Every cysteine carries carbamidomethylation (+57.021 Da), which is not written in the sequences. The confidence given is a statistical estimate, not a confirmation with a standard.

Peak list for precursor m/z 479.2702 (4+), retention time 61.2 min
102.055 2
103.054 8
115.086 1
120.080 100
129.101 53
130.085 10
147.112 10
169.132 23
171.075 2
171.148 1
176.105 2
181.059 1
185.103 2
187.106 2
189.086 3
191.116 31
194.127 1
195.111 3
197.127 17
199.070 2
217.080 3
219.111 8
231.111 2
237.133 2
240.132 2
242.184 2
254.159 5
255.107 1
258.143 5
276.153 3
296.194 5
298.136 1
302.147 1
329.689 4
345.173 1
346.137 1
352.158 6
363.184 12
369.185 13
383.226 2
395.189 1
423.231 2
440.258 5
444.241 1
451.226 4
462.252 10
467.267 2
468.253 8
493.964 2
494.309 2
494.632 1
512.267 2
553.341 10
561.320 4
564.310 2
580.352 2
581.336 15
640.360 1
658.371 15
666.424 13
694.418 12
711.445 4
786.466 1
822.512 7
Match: AFTDPRDVLLKPVVSEK (99%)
Theoretical neutral mass: 1913.0622 Da
Intensity explained: 81%
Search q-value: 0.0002
Identified fragments: 120.080 (F immonium), 129.101 (y1-18), 191.116 (a2), 169.132 (int(PV-28)), 197.127 (int(PV)), 658.371 (y6), 581.336 (int(PRDVL)), 369.185 (int(DPR)), 363.184 (y3), 694.418 (int(PRDVLL)), 147.112 (y1), 462.252 (y4), 130.085 (y1-17), 468.253 (int(PRDV)), 219.111 (b2), 254.159 (int(PR)), 296.194 (int(PVV)), 258.143 (y2-18), 329.689 (y6^2), 561.320 (y5), 217.080 (int(TD)), 276.153 (y2), 189.086 (int(TD-28)), 493.964 (y13^3), 383.226 (int(PVVS)), 187.106 (int(VS)), 242.184 (int(LK)), 199.070 (int(TD-18)), 512.267 (int(PVVSE)), 102.055 (E immonium), 444.241 (y4-18), 640.360 (y6-18), 302.147 (b3-18), 786.466 (y7), 345.173 (y3-18)

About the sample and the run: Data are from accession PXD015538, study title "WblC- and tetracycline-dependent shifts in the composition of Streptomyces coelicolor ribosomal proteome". Organism of origin: Streptomyces coelicolor A3(2). The study tests whether the antibiotic-responsive transcription factor WblC (WhiB7) changes the protein composition of ribosomes during tetracycline stress in Streptomyces coelicolor. 70S ribosome fractions from untreated wild type, tetracycline-treated wild type and tetracycline-treated ΔwblC cells were compared by label-free quantitative proteomics. The sample: strain: A3(2); material: 70S ribosome fraction; genotype: wild type; treatment: untreated. Cleaved with trypsin. The fragmentation method was HCD, and the measurements were made on Q Exactive.